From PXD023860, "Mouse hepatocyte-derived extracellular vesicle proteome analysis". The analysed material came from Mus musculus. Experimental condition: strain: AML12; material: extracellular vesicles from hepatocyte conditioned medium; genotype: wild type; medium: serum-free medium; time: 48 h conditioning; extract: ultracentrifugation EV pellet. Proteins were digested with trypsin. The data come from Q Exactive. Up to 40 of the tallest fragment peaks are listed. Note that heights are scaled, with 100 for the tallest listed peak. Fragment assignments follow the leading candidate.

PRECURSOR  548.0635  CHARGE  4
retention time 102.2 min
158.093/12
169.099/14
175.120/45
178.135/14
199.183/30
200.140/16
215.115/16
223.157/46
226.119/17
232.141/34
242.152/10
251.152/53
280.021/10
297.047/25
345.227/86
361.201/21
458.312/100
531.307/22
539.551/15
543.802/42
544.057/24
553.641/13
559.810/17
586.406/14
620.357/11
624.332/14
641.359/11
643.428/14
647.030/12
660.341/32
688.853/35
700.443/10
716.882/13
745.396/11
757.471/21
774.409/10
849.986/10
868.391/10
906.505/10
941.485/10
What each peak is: none made
Matches: no peptide assigned